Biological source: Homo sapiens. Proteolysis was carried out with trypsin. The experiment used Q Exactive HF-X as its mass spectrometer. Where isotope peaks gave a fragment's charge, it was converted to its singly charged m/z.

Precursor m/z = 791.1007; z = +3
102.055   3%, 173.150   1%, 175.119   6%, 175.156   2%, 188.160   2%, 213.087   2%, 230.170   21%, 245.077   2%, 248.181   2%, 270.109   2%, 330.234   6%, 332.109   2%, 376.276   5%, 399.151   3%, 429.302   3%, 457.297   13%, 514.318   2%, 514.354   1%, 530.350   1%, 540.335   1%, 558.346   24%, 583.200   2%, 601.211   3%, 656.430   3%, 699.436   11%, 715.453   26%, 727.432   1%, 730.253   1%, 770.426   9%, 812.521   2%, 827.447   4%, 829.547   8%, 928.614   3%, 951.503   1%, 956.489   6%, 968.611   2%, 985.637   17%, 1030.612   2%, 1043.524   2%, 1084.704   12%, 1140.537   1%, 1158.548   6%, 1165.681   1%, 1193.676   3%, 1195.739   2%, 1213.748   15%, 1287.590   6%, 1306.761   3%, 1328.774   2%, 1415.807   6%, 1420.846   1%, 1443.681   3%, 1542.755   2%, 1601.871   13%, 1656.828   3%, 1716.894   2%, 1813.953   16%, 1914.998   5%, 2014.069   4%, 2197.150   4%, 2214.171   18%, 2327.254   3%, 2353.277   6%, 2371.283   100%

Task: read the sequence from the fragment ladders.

Given a precursor m/z of 791.1007 and a charge of 3+, the neutral mass equals 2370.280 Da.

From the C-terminus, the y series, with water plus one proton (19.018) as its origin:
y1 175.119: +156.101 = R
y? 829.547: +654.428 = a gap, not read here
y? 928.614: +99.067 = V
y? 985.637: +57.023 = G
y? 1084.704: +99.067 = V
y? 1213.748: +129.044 = E
y? 1328.774: +115.026 = D
y? 1415.807: +87.033 = S
y? 1601.871: +186.064 = a gap that fits W, or A + D, or E + G (order open)
y? 1716.894: +115.023 = D
y? 1813.953: +97.059 = P
y? 1914.998: +101.045 = T
y? 2014.069: +99.071 = V
From: last y ion; to: whole peptide (MH+); difference: 357.22 = Q with the terminal +229.16

b series (read from the N-terminus; start 1.007, a proton):
b2 457.297: +456.290 = a gap that fits A + R, or L/I + N, or Q + V, after taking off the terminal +229.16 (order open)
b3 558.346: +101.049 = T
b5 770.426: +212.080 = a gap that fits D + P (order open)
b6 827.447: +57.021 = G
b7 956.489: +129.042 = E
b8 1043.524: +87.035 = S
b9 1158.548: +115.024 = D
b10 1287.590: +129.042 = E
b? 1443.681: +156.091 = a gap that fits R, or G + V (order open)
b? 1542.755: +99.074 = V

Result: (tmt)-QVTPDGESDEVGV[gap 654.428]R, incomplete where a mass is shown.

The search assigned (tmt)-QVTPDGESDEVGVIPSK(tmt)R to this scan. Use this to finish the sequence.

IPSK(tmt) accounts for the 654.428 gap (calc. 654.427).
The whole peptide comes to 2370.280 Da, against 2370.280 measured.

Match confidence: secure, 99%
Identified fragments: y1 = 175.119, y5 = 829.547, y6 = 928.614, y7 = 985.637, y8 = 1084.704, y9 = 1213.748, y10 = 1328.774, y11 = 1415.807, y13 = 1601.871, y14 = 1716.894, y15 = 1813.953, y16 = 1914.998, y17 = 2014.069, b2 = 457.297, b3 = 558.346, b5 = 770.426, b6 = 827.447, b7 = 956.489, b8 = 1043.524, b9 = 1158.548, b10 = 1287.590, b12 = 1443.681, b13 = 1542.755, y4-NH3 = 699.436, y5-NH3 = 812.521, y7-NH3 = 968.611, y9-H2O = 1195.739, b3-H2O = 540.335, b9-H2O = 1140.537, a1 = 330.234, a2 = 429.302, a3 = 530.350, precursor = 2371.283, int. PD = 213.087, int. DE = 245.077, int. PDG = 270.109, int. ESD = 332.109, int. PDGE = 399.151, int. PDGESD = 601.211, imm(E) = 102.055, tag ion = 230.170